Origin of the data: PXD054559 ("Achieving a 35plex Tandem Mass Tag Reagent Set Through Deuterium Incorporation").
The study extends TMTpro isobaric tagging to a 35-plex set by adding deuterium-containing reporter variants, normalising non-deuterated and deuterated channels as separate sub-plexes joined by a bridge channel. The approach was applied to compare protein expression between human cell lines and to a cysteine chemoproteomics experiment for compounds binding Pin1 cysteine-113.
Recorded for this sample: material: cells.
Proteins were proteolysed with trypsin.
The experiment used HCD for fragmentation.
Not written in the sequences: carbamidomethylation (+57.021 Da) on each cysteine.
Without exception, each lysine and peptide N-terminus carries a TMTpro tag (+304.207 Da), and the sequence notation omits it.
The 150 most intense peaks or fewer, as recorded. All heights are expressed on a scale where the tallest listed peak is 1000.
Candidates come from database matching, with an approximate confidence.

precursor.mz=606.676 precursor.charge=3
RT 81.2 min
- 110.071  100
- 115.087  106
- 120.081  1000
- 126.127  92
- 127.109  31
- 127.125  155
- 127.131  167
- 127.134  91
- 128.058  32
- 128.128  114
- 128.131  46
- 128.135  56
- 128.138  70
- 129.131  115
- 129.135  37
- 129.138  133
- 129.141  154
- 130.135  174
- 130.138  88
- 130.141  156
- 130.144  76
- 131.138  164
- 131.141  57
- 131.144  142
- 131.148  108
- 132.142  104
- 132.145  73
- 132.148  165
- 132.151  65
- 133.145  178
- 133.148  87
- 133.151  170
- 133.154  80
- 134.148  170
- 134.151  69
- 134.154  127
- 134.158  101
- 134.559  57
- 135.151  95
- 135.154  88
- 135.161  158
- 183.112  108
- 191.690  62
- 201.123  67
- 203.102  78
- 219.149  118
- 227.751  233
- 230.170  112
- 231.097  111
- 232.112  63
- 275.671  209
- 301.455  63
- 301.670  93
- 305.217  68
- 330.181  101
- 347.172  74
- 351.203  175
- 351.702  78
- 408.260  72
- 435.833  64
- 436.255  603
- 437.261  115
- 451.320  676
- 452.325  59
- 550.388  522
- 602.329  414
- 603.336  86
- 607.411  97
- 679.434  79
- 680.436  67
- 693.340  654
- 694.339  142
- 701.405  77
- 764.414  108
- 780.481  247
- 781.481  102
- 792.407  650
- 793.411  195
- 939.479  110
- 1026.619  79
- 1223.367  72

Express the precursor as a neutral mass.
1817.006 Da, found by subtracting 1.00728 from the m/z and multiplying the difference by 3.

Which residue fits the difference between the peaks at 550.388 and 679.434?
Peak-to-peak difference 129.046; matches glutamate (E), residue mass 129.043.

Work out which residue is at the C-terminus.
K, that is, lysine.

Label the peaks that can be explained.
y1 +K 451.320
y2 +V 550.388
y3 +E 679.434
y4 +T 780.481
y6 +FV 1026.619
b1 +M 436.255
b3 +PC 693.340
b4 +V 792.407
b5 +F 939.479
a1 408.260
a4 764.414
int VT-18 183.112
int VT 201.123
int TE-28 203.102
int TE 231.097
immonium F 120.081
intact tag 305.217
reporter ion 126.127
reporter ion 127.125
reporter ion 127.131
reporter ion 127.134
reporter ion 128.128
reporter ion 128.131
reporter ion 128.135
reporter ion 128.138
reporter ion 129.131
reporter ion 129.135
reporter ion 129.138
reporter ion 129.141
reporter ion 130.135
reporter ion 130.138
reporter ion 130.141
reporter ion 130.144
reporter ion 131.138
reporter ion 131.141
reporter ion 131.144
reporter ion 131.148
reporter ion 132.142
reporter ion 132.145
reporter ion 132.148
reporter ion 132.151
reporter ion 133.145
reporter ion 133.148
reporter ion 133.151
reporter ion 133.154
reporter ion 134.148
reporter ion 134.151
reporter ion 134.154
reporter ion 134.158
reporter ion 135.151
reporter ion 135.154
reporter ion 135.161
b1 M+1 437.261
y1 M+1 452.325
y3 M+1 680.436
b3 M+1 694.339
y4 M+1 781.481
b4 M+1 793.411

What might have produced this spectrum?
MPCVFVTEVK (0.99)

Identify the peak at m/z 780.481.
The ion y4 gives the peak at m/z 780.481; it corresponds to the last 4 residues (TEVK), charge 1+.

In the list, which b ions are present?
b1, b3, b4 and b5.